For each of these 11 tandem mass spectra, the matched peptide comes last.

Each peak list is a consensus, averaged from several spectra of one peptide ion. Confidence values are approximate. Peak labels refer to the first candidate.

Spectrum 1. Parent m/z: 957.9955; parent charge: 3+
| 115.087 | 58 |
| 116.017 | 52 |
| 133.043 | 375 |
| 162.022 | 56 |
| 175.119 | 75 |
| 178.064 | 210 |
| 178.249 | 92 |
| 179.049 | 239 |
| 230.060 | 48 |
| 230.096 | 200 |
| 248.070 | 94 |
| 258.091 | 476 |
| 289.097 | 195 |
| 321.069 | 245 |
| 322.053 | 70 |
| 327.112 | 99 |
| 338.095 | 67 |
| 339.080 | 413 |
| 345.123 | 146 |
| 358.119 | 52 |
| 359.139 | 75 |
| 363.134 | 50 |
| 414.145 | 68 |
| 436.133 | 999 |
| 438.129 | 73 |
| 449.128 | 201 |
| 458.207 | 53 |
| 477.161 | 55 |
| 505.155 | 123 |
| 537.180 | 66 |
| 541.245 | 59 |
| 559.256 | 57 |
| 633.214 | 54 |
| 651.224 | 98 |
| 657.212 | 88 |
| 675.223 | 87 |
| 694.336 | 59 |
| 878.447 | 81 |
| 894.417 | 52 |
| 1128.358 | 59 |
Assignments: 133.043 [immonium C(cam)] | 179.049 [y1] | 321.069 [y2-H2O] | 339.080 [y2] | 345.123 [b3-H2O] | 359.139 [internal-PTC[+57.0215]] | 363.134 [b3] | 436.133 [y3] | 449.128 [internal-C[+57.0215]C[+57.0215]Q] | 458.207 [internal-PTC[+57.0215]V] | 505.155 [b4-H2O] | 537.180 [y4] | 559.256 [internal-PTC[+57.0215]VT] | 633.214 [b5-H2O] | 651.224 [b5] | 1128.358 [y9]
Best hit: TTC[+57.0215]C[+57.0215]QPTC[+57.0215]VTSC[+57.0215]C[+57.0215]QPSC[+57.0215]C[+57.0215]STPC[+57.0215]C[+57.0215] (90%)
Chemical formula: C104H170N34O43S9
Calculated monoisotopic mass: 2870.9647 Da
Backbone bonds with an ion: 7 of 22

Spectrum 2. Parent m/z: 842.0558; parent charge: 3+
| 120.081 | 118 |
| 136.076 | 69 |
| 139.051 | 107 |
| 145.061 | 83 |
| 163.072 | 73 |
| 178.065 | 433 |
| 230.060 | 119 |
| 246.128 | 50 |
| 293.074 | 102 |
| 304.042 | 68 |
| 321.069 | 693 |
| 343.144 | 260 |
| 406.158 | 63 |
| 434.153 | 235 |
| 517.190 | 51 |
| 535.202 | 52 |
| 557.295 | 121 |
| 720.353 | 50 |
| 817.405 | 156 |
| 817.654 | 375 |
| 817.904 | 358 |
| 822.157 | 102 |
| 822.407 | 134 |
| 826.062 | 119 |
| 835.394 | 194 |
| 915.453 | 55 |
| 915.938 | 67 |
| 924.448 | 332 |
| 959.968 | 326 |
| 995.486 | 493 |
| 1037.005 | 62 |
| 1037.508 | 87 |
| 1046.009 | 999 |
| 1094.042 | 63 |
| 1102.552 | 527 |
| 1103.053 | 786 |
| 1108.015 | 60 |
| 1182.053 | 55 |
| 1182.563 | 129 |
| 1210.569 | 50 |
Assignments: 120.081 [immonium F] | 136.076 [immonium Y] | 145.061 [y2-H2O] | 163.072 [y2] | 293.074 [a2] | 321.069 [b2] | 406.158 [a3] | 434.153 [b3] | 517.190 [b4-H2O] | 535.202 [b4] | 915.938 [y17-NH3 2+] | 924.448 [y17 2+] | 959.968 [y18 2+] | 995.486 [y19 2+] | 1037.005 [y20-H2O 2+] | 1037.508 [y20-H2O 2+ 13C] | 1046.009 [y20 2+] | 1094.042 [y21-NH3 2+] | 1102.552 [y21 2+] | 1103.053 [y21 2+ 13C] | 1108.015 [b20 2+] | 1182.563 [y22 2+]
Best hit: C[+57.0215]C[+57.0215]ITAAPYRGISC[+57.0215]YRGLTGGFGS (90%)
Chemical formula: C107H166N32O33S3
Calculated monoisotopic mass: 2523.1457 Da
Backbone bonds with an ion: 8 of 22

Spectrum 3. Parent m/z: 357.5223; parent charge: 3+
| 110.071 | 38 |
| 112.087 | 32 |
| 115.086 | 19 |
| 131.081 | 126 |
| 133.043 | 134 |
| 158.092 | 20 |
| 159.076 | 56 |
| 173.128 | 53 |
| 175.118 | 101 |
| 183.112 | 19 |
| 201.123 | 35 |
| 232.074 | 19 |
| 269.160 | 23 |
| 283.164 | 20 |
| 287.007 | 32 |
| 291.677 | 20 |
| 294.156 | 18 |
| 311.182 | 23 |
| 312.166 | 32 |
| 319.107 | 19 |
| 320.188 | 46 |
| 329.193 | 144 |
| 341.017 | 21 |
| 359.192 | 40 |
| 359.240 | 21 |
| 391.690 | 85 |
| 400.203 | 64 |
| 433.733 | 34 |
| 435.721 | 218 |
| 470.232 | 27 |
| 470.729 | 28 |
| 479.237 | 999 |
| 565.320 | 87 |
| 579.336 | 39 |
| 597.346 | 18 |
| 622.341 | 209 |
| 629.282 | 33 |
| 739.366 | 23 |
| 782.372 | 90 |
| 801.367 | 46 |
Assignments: 112.087 [immonium R-NH3] | 131.081 [internal-SA-CO] | 133.043 [immonium C(cam)] | 158.092 [y1-NH3] | 159.076 [internal-SA] | 173.128 [a2] | 175.118 [y1] | 183.112 [b2-H2O] | 201.123 [b2] | 232.074 [internal-AC[+57.0215]] | 283.164 [y5-NH3 2+] | 291.677 [y5 2+] | 311.182 [y3-H2O] | 312.166 [y3-NH3] | 319.107 [internal-SAC[+57.0215]] | 320.188 [y6 2+] | 329.193 [y3] | 391.690 [y7-NH3 2+] | 400.203 [y7 2+] | 435.721 [y8 2+] | 470.232 [y9-H2O 2+] | 470.729 [y9-H2O 2+ 13C] | 479.237 [y9 2+] | 565.320 [y5-NH3] | 622.341 [y6-NH3] | 782.372 [y7-NH3]
Best hit: ISAC[+57.0215]GPRPGR (99%)
Chemical formula: C43H75N17O13S
Calculated monoisotopic mass: 1069.5451 Da
Backbone bonds with an ion: 7 of 9

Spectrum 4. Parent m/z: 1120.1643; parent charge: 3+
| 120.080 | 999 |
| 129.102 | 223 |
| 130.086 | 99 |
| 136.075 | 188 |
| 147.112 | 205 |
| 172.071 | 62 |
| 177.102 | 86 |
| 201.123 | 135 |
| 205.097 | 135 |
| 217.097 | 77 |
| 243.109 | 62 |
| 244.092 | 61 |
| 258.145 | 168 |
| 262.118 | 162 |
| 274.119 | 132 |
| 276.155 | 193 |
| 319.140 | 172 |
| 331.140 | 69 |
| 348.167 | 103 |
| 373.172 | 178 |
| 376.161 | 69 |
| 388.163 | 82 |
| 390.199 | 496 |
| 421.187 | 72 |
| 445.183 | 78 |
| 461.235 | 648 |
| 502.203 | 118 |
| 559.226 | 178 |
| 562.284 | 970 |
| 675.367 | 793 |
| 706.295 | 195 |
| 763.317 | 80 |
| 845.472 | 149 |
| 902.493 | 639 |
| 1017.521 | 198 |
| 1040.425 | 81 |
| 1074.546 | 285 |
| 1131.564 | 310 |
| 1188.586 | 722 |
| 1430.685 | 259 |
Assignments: 120.080 [immonium F] | 129.102 [y1-H2O] | 130.086 [y1-NH3] | 136.075 [immonium Y] | 147.112 [y1] | 172.071 [internal-GGG] | 177.102 [a2] | 205.097 [b2] | 243.109 [internal-GGGA] | 244.092 [internal-NE] | 258.145 [y2-H2O] | 262.118 [b3] | 276.155 [y2] | 319.140 [b4] | 373.172 [y3-NH3] | 388.163 [b5-H2O] | 390.199 [y3] | 445.183 [b6-H2O] | 461.235 [y4] | 502.203 [b7-H2O] | 559.226 [b8-H2O] | 562.284 [y5] | 675.367 [y6] | 706.295 [b9-H2O] | 763.317 [b10-H2O] | 845.472 [y8] | 902.493 [y9] | 1017.521 [y10] | 1040.425 [b13-H2O] | 1074.546 [y11] | 1131.564 [y12] | 1188.586 [y13] | 1430.685 [y17]
Best hit: FGGGSGGGFGGGYGSGFGGFGGFGGGAGGGDGGILTANEK (90%)
Chemical formula: C147H204N42O50
Calculated monoisotopic mass: 3357.4711 Da
Backbone bonds with an ion: 16 of 39
Protein match: Keratin, type I cytoskeletal 9 (KRT9, P35527)
Position in protein: 115-154

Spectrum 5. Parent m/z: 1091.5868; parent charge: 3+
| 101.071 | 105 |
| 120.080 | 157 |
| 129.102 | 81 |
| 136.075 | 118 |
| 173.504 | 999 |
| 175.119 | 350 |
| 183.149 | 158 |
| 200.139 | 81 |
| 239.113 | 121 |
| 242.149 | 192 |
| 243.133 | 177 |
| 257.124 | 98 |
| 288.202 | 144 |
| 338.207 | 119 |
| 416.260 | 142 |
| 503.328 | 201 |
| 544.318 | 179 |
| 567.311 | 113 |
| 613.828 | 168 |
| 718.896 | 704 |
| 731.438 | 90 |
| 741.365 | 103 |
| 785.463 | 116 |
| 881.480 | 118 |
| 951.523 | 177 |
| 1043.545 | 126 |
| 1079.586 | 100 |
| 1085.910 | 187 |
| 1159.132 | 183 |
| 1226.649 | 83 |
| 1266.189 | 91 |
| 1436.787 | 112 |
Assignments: 101.071 [immonium Q] | 120.080 [immonium F] | 136.075 [immonium Y] | 175.119 [y1] | 200.139 [y3-NH3 2+] | 242.149 [internal-LQ] | 243.133 [b2] | 257.124 [internal-QQ] | 338.207 [b3-H2O] | 503.328 [y4] | 567.311 [internal-PINLE] | 613.828 [y10 2+] | 718.896 [y12 2+] | 731.438 [y6] | 951.523 [y8] | 1079.586 [y9] | 1085.910 [parent-NH3 3+] | 1159.132 [y20 2+] | 1226.649 [y10] | 1436.787 [y12]
Best hit: ELLQQMNVGTRPINLEPIFQGYIDSLKR (90%)
Chemical formula: C146H238N40O43S
Calculated monoisotopic mass: 3271.7387 Da
Backbone bonds with an ion: 9 of 27
Protein match: Keratin, type II cytoskeletal 2 epidermal (KRT2, P35908)
Position in protein: 211-238

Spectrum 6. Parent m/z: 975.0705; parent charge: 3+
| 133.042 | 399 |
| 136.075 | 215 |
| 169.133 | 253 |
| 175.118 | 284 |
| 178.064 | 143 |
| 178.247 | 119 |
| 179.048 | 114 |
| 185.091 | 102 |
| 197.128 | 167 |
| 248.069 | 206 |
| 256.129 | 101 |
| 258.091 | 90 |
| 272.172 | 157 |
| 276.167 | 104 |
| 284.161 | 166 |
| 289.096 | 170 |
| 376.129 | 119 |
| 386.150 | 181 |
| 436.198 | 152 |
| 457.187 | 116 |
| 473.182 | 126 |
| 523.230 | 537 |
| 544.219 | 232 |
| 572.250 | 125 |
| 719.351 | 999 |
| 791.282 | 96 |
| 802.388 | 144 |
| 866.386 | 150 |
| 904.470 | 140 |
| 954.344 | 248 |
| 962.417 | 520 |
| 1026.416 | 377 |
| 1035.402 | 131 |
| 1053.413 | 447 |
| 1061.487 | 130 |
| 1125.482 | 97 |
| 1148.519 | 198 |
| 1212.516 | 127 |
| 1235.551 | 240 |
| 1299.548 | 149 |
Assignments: 133.042 [immonium C(cam)] | 136.075 [immonium Y] | 169.133 [internal-VP-CO] | 175.118 [y1] | 185.091 [b2] | 197.128 [internal-VP] | 248.069 [internal-SC[+57.0215]] | 258.091 [internal-PC[+57.0215]] | 276.167 [y2] | 284.161 [internal-PVS] | 289.096 [internal-C[+57.0215]Q] | 376.129 [internal-SC[+57.0215]Q] | 386.150 [internal-PC[+57.0215]Q] | 436.198 [y3] | 457.187 [internal-PC[+57.0215]QA] | 473.182 [b4] | 523.230 [y4] | 544.219 [b5] | 572.250 [internal-PVSC[+57.0215]Q] | 719.351 [y6] | 791.282 [b7] | 802.388 [y7-CH4SO] | 866.386 [y7] | 954.344 [b8] | 962.417 [y8-CH4SO] | 1026.416 [y8] | 1035.402 [b9-H2O] | 1053.413 [b9] | 1061.487 [y9-CH4SO] | 1125.482 [y9] | 1148.519 [y10-CH4SO] | 1212.516 [y10] | 1235.551 [y11-CH4SO] | 1299.548 [y11]
Best hit: SPC[+57.0215]QASC[+57.0215]YVPVSC[+57.0215]QSSVC[+57.0215]M[+15.9949]PVSC[+57.0215]TR (99%)
Chemical formula: C115H187N35O42S6
Calculated monoisotopic mass: 2922.1897 Da
Backbone bonds with an ion: 16 of 24
Protein match: Keratin-associated protein 12-3 (KRTAP12-3, P60328)
Position in protein: 18-42

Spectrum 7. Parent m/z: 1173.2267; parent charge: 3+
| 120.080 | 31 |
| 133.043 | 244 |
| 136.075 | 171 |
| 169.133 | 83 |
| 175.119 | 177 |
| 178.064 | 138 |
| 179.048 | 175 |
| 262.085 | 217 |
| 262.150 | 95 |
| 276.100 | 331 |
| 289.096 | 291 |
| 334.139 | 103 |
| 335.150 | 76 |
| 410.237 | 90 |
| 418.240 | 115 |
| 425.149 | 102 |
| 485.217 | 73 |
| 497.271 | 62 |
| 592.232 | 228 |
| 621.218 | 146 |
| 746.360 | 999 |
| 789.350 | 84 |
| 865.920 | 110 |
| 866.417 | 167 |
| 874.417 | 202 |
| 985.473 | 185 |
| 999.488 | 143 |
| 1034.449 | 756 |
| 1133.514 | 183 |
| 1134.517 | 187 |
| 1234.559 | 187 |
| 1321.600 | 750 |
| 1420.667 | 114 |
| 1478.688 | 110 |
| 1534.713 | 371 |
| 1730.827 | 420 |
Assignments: 133.043 [immonium C(cam)] | 175.119 [y1] | 262.150 [y2] | 289.096 [internal-C[+57.0215]Q] | 410.237 [internal-PVGGV] | 418.240 [y4] | 485.217 [internal-VC[+57.0215]QP] | 497.271 [internal-PVGGVS] | 746.360 [y7] | 789.350 [b8] | 865.920 [y17 2+] | 866.417 [y17 2+ 13C] | 874.417 [y8] | 985.473 [b10] | 1034.449 [y9] | 1133.514 [y10] | 1134.517 [y10 13C] | 1234.559 [y11] | 1321.600 [y12] | 1420.667 [y13] | 1534.713 [y15] | 1730.827 [y17]
Best hit: GGISSVC[+57.0215]QPVGGISTVC[+57.0215]QPVGGVSTVC[+57.0215]QPAC[+57.0215]GVSR (90%)
Chemical formula: C143H241N45O50S4
Calculated monoisotopic mass: 3516.6582 Da
Backbone bonds with an ion: 14 of 34
Protein match: Keratin-associated protein 11-1 (KRTAP11-1, Q8IUC1)
Position in protein: 115-149

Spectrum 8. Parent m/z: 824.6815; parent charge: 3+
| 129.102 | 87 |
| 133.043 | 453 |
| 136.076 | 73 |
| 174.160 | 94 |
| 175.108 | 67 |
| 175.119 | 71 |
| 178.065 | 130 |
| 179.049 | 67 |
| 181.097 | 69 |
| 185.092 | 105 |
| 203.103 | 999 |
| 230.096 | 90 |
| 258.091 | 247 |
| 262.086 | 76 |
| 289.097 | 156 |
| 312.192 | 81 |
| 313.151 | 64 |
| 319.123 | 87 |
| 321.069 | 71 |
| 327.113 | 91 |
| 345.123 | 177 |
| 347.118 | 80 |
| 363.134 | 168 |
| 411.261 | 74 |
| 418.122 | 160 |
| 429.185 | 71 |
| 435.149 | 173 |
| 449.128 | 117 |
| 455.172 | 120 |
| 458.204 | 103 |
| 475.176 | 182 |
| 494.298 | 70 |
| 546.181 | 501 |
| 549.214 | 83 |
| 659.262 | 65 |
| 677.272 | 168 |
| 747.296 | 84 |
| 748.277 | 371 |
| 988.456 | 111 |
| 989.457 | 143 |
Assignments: 133.043 [immonium C(cam)] | 175.108 [a2] | 185.092 [b2-H2O] | 203.103 [b2] | 312.192 [internal-PTI] | 313.151 [y3-H2O] | 345.123 [b3-H2O] | 363.134 [b3] | 411.261 [internal-PTIV] | 418.122 [internal-PC[+57.0215]C[+57.0215]] | 449.128 [internal-C[+57.0215]C[+57.0215]Q] | 475.176 [internal-C[+57.0215]WQ] | 546.181 [internal-PC[+57.0215]C[+57.0215]Q] | 549.214 [b4] | 659.262 [b5-H2O] | 677.272 [b5] | 748.277 [y6] | 988.456 [b8]
Best hit: TTC[+57.0215]WQPTIVTTC[+57.0215]SSTPC[+57.0215]C[+57.0215]QPS (90%)
Chemical formula: C100H158N28O37S4
Calculated monoisotopic mass: 2471.0226 Da
Backbone bonds with an ion: 6 of 20
Protein match: Keratin-associated protein 9-6 (KRTAP9-6, A8MVA2)
Position in protein: 21-41

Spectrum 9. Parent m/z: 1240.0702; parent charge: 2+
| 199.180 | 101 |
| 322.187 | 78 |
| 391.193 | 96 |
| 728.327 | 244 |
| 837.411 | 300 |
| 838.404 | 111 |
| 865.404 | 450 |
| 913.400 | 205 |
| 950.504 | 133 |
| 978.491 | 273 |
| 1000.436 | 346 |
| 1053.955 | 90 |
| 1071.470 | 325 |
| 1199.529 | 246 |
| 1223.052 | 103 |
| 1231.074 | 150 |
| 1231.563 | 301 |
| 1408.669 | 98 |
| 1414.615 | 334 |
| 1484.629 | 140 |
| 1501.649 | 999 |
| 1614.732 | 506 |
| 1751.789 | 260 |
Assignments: 199.180 [a2] | 322.187 [internal-AHL] | 391.193 [y3] | 837.411 [a8] | 838.404 [a8 13C] | 865.404 [b8] | 913.400 [y8] | 950.504 [a9] | 978.491 [b9] | 1000.436 [y9] | 1053.955 [y20-NH3 2+] | 1071.470 [y10] | 1199.529 [y11] | 1231.074 [parent-H2O 2+] | 1231.563 [parent-NH3 2+] | 1408.669 [b13] | 1414.615 [y13] | 1484.629 [y14-NH3] | 1501.649 [y14] | 1614.732 [y15]
Best hit: LLEGEDAHLSSQQASGQSYSSRE (90%)
Chemical formula: C101H159N31O42
Calculated monoisotopic mass: 2478.1259 Da
Backbone bonds with an ion: 8 of 22
Protein match: Keratin, type I cytoskeletal 16 (KRT16, P08779)
Position in protein: 420-442

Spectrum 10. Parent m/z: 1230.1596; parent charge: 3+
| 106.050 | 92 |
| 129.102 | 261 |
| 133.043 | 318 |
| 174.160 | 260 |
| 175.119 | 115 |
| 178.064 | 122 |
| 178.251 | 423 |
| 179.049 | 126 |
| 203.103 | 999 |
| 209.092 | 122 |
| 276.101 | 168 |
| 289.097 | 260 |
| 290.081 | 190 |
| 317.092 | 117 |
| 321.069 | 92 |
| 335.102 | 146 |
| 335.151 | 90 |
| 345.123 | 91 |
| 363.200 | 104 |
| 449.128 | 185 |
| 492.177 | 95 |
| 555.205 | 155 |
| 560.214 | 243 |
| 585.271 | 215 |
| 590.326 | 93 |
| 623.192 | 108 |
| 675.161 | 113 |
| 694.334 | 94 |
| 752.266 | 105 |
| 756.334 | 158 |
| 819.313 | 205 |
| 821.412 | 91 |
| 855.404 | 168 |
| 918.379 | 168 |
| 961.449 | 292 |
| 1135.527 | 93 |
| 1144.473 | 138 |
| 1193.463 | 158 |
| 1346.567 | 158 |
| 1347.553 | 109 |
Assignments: 106.050 [y1] | 133.043 [immonium C(cam)] | 203.103 [y2] | 317.092 [b3-H2O] | 335.102 [b3] | 345.123 [internal-PSC[+57.0215]] | 449.128 [internal-C[+57.0215]C[+57.0215]Q] | 492.177 [y4] | 560.214 [internal-PSSC[+57.0215]Q] | 585.271 [internal-PVVC[+57.0215]E] | 623.192 [b5] | 819.313 [b7] | 918.379 [b8] | 1144.473 [y10-H2O] | 1346.567 [y12] | 1347.553 [y12 13C]
Best hit: SSC[+57.0215]C[+57.0215]QPVVC[+57.0215]EPSC[+57.0215]C[+57.0215]SAVC[+57.0215]TLPSSC[+57.0215]QPVVC[+57.0215]EPS (90%)
Chemical formula: C144H234N42O55S8
Calculated monoisotopic mass: 3687.4570 Da
Backbone bonds with an ion: 8 of 31
Protein match: Keratin-associated protein 16-1 (KRTAP16-1, A8MUX0)
Position in protein: 196-227

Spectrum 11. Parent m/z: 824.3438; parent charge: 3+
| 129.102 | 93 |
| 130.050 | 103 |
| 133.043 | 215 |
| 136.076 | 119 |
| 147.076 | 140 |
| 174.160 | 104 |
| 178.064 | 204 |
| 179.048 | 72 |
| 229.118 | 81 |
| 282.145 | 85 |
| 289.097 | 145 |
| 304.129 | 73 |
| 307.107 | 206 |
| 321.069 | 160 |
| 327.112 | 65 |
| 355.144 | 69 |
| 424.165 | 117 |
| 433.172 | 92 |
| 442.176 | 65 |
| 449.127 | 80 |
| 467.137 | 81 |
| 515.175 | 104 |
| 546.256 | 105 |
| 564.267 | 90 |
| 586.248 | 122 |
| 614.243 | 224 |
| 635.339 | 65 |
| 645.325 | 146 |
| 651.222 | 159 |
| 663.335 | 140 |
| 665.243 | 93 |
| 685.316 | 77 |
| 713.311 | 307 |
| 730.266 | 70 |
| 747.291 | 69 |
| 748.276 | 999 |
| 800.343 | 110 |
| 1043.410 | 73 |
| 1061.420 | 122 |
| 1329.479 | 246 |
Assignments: 130.050 [y1-NH3] | 133.043 [immonium C(cam)] | 136.076 [immonium Y] | 147.076 [y1] | 229.118 [b2] | 282.145 [internal-PPS] | 289.097 [y2-H2O] | 307.107 [y2] | 355.144 [internal-PPC[+57.0215]] | 442.176 [internal-PPSC[+57.0215]] | 449.127 [y3-H2O] | 467.137 [y3] | 515.175 [internal-PPC[+57.0215]C[+57.0215]] | 614.243 [internal-PPC[+57.0215]C[+57.0215]V] | 635.339 [a6] | 645.325 [b6-H2O] | 651.222 [y5] | 663.335 [b6] | 713.311 [internal-PPC[+57.0215]C[+57.0215]VV] | 730.266 [y6-H2O] | 748.276 [y6]
Best hit: VEGTYLPPC[+57.0215]C[+57.0215]VVSC[+57.0215]TPPSC[+57.0215]C[+57.0215]Q (90%)
Chemical formula: C101H159N27O35S5
Calculated monoisotopic mass: 2470.0095 Da
Backbone bonds with an ion: 7 of 20
Protein match: Keratin-associated protein 1-5 (KRTAP1-5, Q9BYS1)
Position in protein: 125-145

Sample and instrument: The material is from Homo sapiens. Fragmented using HCD.